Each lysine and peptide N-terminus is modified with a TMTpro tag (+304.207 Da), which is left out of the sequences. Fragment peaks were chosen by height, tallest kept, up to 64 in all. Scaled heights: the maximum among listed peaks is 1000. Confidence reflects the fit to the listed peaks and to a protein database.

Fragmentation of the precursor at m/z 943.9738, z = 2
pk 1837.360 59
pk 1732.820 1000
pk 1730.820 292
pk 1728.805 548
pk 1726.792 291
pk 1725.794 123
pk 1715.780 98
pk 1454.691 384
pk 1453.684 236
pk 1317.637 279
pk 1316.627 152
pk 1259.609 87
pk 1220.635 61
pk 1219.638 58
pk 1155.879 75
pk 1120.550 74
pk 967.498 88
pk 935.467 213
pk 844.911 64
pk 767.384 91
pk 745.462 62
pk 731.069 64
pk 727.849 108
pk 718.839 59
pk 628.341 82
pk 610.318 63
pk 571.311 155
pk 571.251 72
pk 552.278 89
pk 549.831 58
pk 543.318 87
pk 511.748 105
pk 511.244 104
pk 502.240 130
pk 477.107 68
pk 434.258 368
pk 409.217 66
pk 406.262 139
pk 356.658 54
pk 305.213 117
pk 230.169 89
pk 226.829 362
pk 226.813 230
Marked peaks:
mz,ion
409.22,y3 +SFR
767.38,y7
967.50,y9 +TV
1259.61,y11 +YE
1316.63,y12 +G
1453.68,y13 +H
434.26,b1 +E
571.31,b2 +H
628.34,b3 +G
1120.55,b7
1219.64,b8 +V
610.32,b8^2
718.84,y13-NH3^2
406.26,a1
543.32,a2
935.47,prec-NH3^2
305.21,tag ion
1220.64,b8+i
1454.69,y13+i
Assignment: EHGYETVVMGASFR (almost certain)
Mods: only the fixed ones | Formula: C77[13C]7H128N20[15N]2O25S | Calculated mass: 1885.9317 Da | Precursor mass error: +0.7 ppm | Backbone bonds with an ion: 7 of 13 | Neutral mass: 1885.933 Da | Residues the ladder does not order: Y4-E5, T6-V7, M9-A11, S12-R14

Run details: Protease for the digest: trypsin. The instrument used was Orbitrap Fusion Lumos.